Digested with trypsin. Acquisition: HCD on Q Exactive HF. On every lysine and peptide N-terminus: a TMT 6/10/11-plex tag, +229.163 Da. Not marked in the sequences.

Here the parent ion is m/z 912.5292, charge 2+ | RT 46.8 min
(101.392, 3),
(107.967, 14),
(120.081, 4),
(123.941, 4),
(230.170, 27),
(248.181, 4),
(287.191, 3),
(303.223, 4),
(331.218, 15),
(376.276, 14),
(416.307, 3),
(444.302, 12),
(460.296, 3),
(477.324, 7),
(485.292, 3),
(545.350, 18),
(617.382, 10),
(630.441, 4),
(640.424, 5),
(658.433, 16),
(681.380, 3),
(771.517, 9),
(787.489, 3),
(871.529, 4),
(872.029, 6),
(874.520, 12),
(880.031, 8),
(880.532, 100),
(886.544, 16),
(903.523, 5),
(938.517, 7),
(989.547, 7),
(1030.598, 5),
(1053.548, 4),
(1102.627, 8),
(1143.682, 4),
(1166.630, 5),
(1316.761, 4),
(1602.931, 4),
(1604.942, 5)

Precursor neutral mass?
It comes to 1823.044 Da, via (m/z − 1.00728) × 2.

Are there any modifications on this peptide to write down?
Yes; oxidation on M11.

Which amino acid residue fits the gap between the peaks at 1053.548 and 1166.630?
Observed difference: 113.082. Matching residue: leucine or isoleucine (L/I). Residue mass: 113.084.

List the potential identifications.
TLTIIDSGIGM[+15.9949]TK
ID confidence: 0.99
Next best: none

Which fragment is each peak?
230.170: whole tag, 303.223: a(1), 331.218: b(1), 376.276: y(1), 416.307: a(2), 444.302: b(2), 460.296: y(2)-NH3, 477.324: y(2), 545.350: b(3), 617.382: y(4)-CH4SO, 630.441: a(4), 640.424: b(4)-H2O, 658.433: b(4), 681.380: y(4), 771.517: b(5), 787.489: y(6)-CH4SO, 874.520: y(7)-CH4SO, 880.532: parent-CH4SO++, 886.544: b(6), 903.523: parent-H2O++, 938.517: y(7), 989.547: y(8)-CH4SO, 1030.598: b(8), 1053.548: y(8), 1102.627: y(9)-CH4SO, 1143.682: b(9), 1166.630: y(9), 1316.761: y(11)-CH4SO

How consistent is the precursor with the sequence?
From the calculated m/z, 912.5313, an error of -2.3 ppm follows.

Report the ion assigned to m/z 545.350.
The peak at m/z 545.350 belongs to b(3), i.e. the first 3 residues (TLT), charge 1+.

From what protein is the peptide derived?
Heat shock protein 83 (I6LKT2), residues 81 to 93 (shared; other genes: 1).

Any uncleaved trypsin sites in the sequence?
Zero missed sites.